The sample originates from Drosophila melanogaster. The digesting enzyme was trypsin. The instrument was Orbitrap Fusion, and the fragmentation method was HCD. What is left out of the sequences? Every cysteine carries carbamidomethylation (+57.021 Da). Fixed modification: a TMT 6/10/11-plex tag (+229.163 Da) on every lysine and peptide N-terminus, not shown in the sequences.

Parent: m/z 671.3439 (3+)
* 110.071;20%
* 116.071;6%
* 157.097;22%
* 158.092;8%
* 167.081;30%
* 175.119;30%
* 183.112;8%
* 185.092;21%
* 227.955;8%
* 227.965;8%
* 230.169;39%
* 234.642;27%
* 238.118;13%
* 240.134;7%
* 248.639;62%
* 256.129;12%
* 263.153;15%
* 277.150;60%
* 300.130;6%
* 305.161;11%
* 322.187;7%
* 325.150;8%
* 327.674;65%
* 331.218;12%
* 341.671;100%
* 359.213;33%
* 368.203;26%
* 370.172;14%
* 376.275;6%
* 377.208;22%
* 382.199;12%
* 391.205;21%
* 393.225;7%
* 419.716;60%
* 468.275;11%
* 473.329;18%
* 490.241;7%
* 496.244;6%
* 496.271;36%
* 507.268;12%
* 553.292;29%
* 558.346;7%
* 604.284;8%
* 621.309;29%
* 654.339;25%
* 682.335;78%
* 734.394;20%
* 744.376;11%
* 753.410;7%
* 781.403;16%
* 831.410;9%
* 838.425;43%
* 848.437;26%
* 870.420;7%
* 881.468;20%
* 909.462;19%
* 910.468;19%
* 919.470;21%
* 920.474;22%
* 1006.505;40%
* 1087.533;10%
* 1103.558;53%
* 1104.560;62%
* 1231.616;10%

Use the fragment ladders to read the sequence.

The neutral mass is 2011.010 Da for the 3+ precursor at m/z 671.3439.

y ladder (C-terminus first), start = water + proton (19.018):
y1 175.119: +156.101 = R
y2 322.187: +147.068 = F
y3 393.225: +71.038 = A
y4 507.268: +114.043 = N
y5 621.309: +114.041 = N
y6 734.394: +113.085 = L/I
y7 848.437: +114.043 = N
y8 919.470: +71.033 = A
y10 1103.558: +184.088 = tentatively P + S, order unknown
y ion 1231.616: +128.058 = tentatively Q, or A + G, order unknown
Gap from the last y ion to MH+: 780.40 = a gap that this step does not resolve

From a start of one proton (1.007), the b ions read from the N-terminal end:
b1 359.213: +358.206 = E with the terminal +229.16
b2 496.271: +137.058 = H
b3 553.292: +57.021 = G
b4 682.335: +129.043 = E
b5 781.403: +99.068 = V
b6 838.425: +57.022 = G
b7 909.462: +71.037 = A
b8 1006.505: +97.043 = P

Across the two ladders, b 1006.505 to the complement of y 919.470: 87.05 = S

It matches EHGEVGAPSANLNNAFR, which is 2011.007 Da by calculation. The steps do not tell L from I, so the letters chosen there are not shown by the ladders.

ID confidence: almost certain
Fragment ions: 110.071 is imm. H, 157.097 is int. VG, 158.092 is y_1-NH3, 167.081 is int. PS-H2O, 175.119 is y_1, 185.092 is int. PS, 230.169 is whole tag, 238.118 is int. APS-H2O, 248.639 is b_2++, 256.129 is int. APS, 277.150 is b_3++, 300.130 is int. NNA, 305.161 is y_2-NH3, 322.187 is y_2, 331.218 is a_1, 341.671 is b_4++, 359.213 is b_1, 370.172 is int. PSAN, 382.199 is b_5-H2O++, 391.205 is b_5++, 393.225 is y_3, 419.716 is b_6++, 468.275 is a_2, 490.241 is y_4-NH3, 496.271 is b_2, 507.268 is y_4, 553.292 is b_3, 604.284 is y_5-NH3, 621.309 is y_5, 654.339 is a_4, 682.335 is b_4, 734.394 is y_6, 744.376 is b_13-H2O++, 753.410 is a_5, 781.403 is b_5, 831.410 is y_7-NH3, 838.425 is b_6, 848.437 is y_7, 881.468 is a_7, 909.462 is b_7, 910.468 is b_7 isotope, 919.470 is y_8, 920.474 is y_8 isotope, 1006.505 is b_8, 1103.558 is y_10, 1104.560 is y_10 isotope, 1231.616 is y_12